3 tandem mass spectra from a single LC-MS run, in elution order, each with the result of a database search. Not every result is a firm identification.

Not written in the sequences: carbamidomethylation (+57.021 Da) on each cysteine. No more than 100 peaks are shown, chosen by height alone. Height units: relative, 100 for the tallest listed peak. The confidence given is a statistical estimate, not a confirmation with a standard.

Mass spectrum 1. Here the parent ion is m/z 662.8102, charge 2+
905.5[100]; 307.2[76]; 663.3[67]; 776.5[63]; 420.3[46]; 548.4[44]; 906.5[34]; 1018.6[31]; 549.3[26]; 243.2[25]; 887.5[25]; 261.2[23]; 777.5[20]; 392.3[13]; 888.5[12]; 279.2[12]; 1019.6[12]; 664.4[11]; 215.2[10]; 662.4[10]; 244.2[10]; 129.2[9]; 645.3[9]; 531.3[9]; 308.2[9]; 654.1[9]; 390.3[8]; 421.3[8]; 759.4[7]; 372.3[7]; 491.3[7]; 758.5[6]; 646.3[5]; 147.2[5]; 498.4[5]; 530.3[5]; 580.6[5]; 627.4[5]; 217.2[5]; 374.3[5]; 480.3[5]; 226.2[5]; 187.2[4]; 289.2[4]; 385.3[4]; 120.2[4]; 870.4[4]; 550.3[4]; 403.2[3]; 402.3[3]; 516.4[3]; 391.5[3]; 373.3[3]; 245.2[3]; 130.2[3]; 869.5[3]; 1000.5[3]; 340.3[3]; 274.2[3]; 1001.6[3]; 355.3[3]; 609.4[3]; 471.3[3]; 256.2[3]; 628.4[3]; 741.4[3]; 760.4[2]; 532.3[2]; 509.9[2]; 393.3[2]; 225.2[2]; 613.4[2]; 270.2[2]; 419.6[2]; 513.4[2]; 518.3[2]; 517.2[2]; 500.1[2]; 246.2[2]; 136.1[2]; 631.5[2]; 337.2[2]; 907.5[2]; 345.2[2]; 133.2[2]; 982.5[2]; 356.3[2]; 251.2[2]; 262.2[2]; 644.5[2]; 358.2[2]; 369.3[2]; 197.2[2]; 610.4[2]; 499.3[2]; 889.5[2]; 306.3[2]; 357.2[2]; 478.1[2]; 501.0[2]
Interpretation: (fo)-FMIELDGTENK 85%
Modified residues: formylation on the N-terminus
Calculated mass: 1323.6017 Da
Share of listed intensity explained: 68%
Source protein: Beta-enolase (ENO3, P13929)
Observed mass: 1323.606 Da
Ion assignments: immonium F = 120.2; y1-H2O = 129.2; y1 = 147.2; y2-H2O = 243.2; y2 = 261.2; a2 = 279.2; b2-H2O = 289.2; b2 = 307.2; y3-H2O = 372.3; y3 = 390.3; a3 = 392.3; b3-H2O = 402.3; b3 = 420.3; b3 M+1 = 421.3; y4 = 491.3; y5-H2O = 530.3; b4-H2O or y5-NH3 = 531.3; y5 = 548.4; b4 = 549.3; b4 M+1 = 550.3; y6-H2O = 645.3; parent-H2O++ = 654.1; y7-H2O = 758.5; y7 = 776.5; b6 = 777.5; y8-H2O = 887.5; y8 = 905.5; y8 M+1 = 906.5; y9 = 1018.6; y9 M+1 = 1019.6

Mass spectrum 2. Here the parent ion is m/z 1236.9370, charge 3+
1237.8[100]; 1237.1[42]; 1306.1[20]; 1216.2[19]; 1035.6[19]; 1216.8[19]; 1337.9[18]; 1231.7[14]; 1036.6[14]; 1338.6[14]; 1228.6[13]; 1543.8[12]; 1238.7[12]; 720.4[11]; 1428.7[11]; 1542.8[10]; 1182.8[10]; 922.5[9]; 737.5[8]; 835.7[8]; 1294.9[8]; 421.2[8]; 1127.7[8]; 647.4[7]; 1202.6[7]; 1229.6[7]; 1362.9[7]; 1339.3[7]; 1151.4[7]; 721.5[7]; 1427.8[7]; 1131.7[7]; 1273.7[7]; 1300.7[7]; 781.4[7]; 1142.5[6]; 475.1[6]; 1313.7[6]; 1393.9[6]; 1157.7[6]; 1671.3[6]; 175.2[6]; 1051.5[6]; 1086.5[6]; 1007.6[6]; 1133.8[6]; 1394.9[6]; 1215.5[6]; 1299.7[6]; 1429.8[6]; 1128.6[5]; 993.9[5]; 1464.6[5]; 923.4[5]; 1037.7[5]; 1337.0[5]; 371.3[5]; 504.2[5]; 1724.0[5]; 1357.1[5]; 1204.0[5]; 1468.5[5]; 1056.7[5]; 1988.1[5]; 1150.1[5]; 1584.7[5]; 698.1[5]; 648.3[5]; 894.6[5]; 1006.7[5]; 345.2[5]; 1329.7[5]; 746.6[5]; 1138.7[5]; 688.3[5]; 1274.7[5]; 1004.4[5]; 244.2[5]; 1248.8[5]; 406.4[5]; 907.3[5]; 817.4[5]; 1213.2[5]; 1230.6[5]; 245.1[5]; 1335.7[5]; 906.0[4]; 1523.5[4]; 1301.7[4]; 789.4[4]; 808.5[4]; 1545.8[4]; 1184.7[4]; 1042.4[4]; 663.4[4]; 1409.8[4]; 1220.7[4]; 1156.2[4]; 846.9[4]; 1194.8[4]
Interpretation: KIEFEQFLPM(ox)MQAISNNKDQATYEDFVEGLR isolated at M+1 40%; alternatively KIEFEQFLPM(ox)MQAISNNKDQ(deam)ATYEDFVEGLR 10%; alternatively KIEFEQFLPM(ox)MQAISN(deam)NKDQATYEDFVEGLR 10%; alternatively KIEFEQFLPM(ox)MQAISNN(deam)KDQATYEDFVEGLR 10%
Observed mass: 3707.789 Da (M+1 peak)
Ion assignments (first sequence): y1 = 175.2; y3 = 345.2; b3 = 371.3; b5 = 647.4; y6 = 720.4; y7 = 835.7; b7 = 922.5; b7 M+1 = 923.4; y17++ = 993.9; a8 = 1007.6; b8 = 1035.6; b8 M+1 = 1036.6; y9 = 1127.7; y9 M+1 = 1128.6; y29+++ = 1156.2; y21++ = 1215.5; y10 = 1228.6; y10 M+1 = 1229.6; y11 = 1299.7; y23++ = 1337.0; y24++ = 1393.9; y12-H2O = 1409.8; y12 = 1427.8; b24-H2O++ or b24-NH3++ = 1428.7; y13 = 1542.8; y13 M+1 = 1543.8

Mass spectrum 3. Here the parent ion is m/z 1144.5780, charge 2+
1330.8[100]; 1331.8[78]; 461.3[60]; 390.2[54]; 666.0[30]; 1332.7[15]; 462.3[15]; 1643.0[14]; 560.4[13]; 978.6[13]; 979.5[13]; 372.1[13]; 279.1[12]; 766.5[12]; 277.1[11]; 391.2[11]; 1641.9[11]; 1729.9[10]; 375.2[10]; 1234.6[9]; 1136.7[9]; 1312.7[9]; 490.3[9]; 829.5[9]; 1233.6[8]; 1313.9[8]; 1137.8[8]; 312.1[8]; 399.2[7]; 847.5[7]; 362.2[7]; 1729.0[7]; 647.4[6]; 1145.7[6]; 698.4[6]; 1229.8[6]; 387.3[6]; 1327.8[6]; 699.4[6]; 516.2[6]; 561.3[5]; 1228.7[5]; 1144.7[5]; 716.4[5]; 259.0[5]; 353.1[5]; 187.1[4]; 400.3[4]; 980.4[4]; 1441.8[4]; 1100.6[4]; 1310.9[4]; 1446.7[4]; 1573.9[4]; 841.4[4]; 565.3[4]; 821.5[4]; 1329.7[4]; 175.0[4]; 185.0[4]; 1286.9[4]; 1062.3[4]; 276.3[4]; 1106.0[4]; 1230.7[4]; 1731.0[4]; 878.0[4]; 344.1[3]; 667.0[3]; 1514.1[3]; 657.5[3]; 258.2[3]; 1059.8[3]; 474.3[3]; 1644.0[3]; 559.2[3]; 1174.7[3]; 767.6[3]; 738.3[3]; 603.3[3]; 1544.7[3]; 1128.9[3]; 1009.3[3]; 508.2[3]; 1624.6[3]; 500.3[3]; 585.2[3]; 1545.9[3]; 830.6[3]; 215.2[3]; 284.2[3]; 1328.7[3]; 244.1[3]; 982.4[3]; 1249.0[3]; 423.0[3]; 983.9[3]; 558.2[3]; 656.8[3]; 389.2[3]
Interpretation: (fo)-FTLAVSPVDPPGTPDYIDVTR 90%
Modified residues: formylation on the N-terminus
Calculated mass: 2287.1372 Da
Share of listed intensity explained: 62%
Source protein: Titin (TTN, Q8WZ42)
Observed mass: 2287.141 Da
Ion assignments: y1 = 175.0; y2-H2O = 258.2; y2 = 276.3; b2 = 277.1; a3 = 362.2; b3-H2O = 372.1; y3 = 375.2; b3 = 390.2; b3 M+1 = 391.2; b4 = 461.3; b4 M+1 = 462.3; y4 = 490.3; b5 = 560.4; b5 M+1 = 561.3; y5 = 603.3; b6 = 647.4; y12++ = 666.0; a7 = 716.4; y6 = 766.5; y6 M+1 = 767.6; y15++ = 821.5; y8 = 978.6; y10 = 1136.7; y10 M+1 = 1137.8; y11 = 1233.6; y12-H2O = 1312.7; y12-H2O M+1 = 1313.9; y12 = 1330.8; y12 M+1 = 1331.8; y14 = 1544.7; y14 M+1 = 1545.9; y15 = 1641.9; y16 = 1729.0

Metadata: The sample originates from Homo sapiens. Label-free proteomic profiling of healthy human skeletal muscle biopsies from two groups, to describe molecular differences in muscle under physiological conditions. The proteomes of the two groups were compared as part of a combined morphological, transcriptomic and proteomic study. Conditions of this sample: material: skeletal muscle biopsy; clinical group: healthy (no neuromuscular disorder); extract: whole tissue protein lysate, tryptic digest. Protease: trypsin. Precursors were fragmented using HCD; instrument: Orbitrap Fusion Lumos. Fragment m/z values are accurate only to about 0.5.